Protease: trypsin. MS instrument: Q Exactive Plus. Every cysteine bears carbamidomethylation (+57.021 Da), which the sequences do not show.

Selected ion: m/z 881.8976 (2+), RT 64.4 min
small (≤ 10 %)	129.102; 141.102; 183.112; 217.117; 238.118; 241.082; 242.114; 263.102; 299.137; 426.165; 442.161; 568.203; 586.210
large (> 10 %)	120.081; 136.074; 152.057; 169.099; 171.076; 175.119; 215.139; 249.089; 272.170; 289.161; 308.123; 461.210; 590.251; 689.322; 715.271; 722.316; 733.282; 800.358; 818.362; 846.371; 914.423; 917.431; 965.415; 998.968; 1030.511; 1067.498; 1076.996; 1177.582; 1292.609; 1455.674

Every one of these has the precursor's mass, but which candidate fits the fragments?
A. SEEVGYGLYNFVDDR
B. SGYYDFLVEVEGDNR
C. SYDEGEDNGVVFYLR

B fits best. Tally of matched b and y ions: 1 for A, 15 for B and 1 for C.

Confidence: very high, 99%
Interpreted peaks:
120.081: Imm-F
136.074: Imm-Y
175.119: y1
263.102: internal DF
289.161: y2
308.123: b3
426.165: internal YDF
442.161: internal YYD
461.210: y4
568.203: b5-H2O
586.210: b5
590.251: y5
689.322: y6
715.271: b6-H2O
733.282: b6
800.358: y7-H2O
818.362: y7
846.371: b7
917.431: y8
1030.511: y9
1177.582: y10
1292.609: y11
1455.674: y12